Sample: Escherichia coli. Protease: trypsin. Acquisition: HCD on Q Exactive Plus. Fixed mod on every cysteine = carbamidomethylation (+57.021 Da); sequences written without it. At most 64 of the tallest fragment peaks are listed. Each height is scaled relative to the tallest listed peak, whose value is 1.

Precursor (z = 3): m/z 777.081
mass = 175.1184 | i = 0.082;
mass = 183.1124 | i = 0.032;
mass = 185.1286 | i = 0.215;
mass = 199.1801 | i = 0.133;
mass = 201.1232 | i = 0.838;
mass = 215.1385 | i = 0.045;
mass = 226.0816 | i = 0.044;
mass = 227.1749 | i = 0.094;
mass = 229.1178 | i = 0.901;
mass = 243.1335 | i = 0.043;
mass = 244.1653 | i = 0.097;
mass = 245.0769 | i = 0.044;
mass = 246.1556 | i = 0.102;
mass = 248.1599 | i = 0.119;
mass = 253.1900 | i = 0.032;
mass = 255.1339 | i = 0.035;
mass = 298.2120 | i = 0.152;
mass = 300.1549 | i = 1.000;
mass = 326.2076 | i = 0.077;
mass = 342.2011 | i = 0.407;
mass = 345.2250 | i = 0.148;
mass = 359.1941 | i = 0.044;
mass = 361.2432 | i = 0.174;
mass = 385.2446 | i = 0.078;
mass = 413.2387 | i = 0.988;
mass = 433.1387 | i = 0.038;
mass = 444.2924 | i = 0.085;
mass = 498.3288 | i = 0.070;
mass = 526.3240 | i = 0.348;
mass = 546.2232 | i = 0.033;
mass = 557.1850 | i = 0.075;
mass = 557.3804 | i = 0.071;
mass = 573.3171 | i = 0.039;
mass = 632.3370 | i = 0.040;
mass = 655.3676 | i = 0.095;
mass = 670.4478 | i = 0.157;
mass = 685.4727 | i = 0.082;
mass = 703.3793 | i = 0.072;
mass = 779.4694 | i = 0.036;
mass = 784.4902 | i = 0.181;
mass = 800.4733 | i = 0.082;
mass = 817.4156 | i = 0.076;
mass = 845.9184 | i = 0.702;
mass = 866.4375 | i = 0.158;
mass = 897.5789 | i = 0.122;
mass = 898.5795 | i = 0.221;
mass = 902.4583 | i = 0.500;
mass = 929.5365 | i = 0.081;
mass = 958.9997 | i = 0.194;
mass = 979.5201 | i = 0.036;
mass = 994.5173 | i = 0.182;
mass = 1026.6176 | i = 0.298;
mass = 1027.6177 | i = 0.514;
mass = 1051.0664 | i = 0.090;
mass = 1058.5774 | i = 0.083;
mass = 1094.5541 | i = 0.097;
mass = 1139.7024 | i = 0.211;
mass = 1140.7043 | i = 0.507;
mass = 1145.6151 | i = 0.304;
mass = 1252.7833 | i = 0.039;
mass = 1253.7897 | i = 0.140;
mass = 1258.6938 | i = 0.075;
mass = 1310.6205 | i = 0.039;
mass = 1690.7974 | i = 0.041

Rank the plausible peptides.
DIIAILGMDELSEEDKLVVAR [very high, 99%]

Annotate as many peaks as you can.
* 175.1184 = y1
* 246.1556 = y2
* 345.2250 = y3
* 444.2924 = y4
* 557.3804 = y5
* 685.4727 = y6
* 929.5365 = y8
* 1058.5774 = y9
* 1145.6151 = y10
* 573.3171 = y10++
* 1258.6938 = y11
* 817.4156 = y14++
* 845.9184 = y15++
* 902.4583 = y16++
* 958.9997 = y17++
* 994.5173 = y18++
* 1051.0664 = y19++
* 229.1178 = b2
* 342.2011 = b3
* 413.2387 = b4
* 526.3240 = b5
* 201.1232 = a2
* 385.2446 = a4
* 498.3288 = a5
* 185.1286 = internal-IA
* 199.1801 = internal-II-CO
* 215.1385 = internal-EL-CO
* 227.1749 = internal-II
* 243.1335 = internal-EL
* 245.0769 = internal-DE
* 298.2120 = internal-IIA
* 433.1387 = internal-GMDE

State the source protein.
ATP synthase subunit beta (atpD, P0ABB6), residues 373 to 393.